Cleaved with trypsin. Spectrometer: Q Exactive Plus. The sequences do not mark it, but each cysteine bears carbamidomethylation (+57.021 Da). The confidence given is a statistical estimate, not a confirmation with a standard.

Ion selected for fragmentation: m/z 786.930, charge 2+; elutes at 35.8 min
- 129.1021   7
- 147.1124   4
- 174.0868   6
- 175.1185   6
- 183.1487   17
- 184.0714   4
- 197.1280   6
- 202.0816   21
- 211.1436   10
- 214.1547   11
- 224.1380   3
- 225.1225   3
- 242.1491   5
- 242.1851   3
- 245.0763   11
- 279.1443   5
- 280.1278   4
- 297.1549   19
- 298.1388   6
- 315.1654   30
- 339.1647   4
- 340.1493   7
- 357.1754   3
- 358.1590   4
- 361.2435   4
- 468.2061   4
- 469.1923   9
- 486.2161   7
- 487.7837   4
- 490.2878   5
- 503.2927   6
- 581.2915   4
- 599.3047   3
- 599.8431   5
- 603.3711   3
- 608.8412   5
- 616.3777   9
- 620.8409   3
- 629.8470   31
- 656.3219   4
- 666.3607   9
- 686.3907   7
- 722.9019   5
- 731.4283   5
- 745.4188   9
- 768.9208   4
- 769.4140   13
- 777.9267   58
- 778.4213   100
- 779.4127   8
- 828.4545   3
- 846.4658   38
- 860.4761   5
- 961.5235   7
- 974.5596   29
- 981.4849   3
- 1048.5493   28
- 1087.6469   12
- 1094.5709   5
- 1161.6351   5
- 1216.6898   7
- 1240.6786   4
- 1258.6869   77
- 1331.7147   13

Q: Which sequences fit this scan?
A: QLDELKTELTNLR (99%)

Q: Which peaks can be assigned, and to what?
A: 175.1185 y1, 503.2927 y4, 616.3777 y5, 745.4188 y6, 846.4658 y7, 974.5596 y8, 487.7837 y8++, 1087.6469 y9, 1216.6898 y10, 608.8412 y10++, 1331.7147 y11, 666.3607 y11++, 722.9019 y12++, 242.1491 b2, 357.1754 b3, 486.2161 b4, 599.3047 b5, 599.8431 y10-H2O++, 224.1380 b2-H2O, 225.1225 b2-NH3, 339.1647 b3-H2O, 340.1493 b3-NH3, 468.2061 b4-H2O, 469.1923 b4-NH3, 581.2915 b5-H2O, 214.1547 a2, 777.9267 p-H2O++, 778.4213 p-NH3++, 242.1851 int LK, 245.0763 int DE, 358.1590 int LDE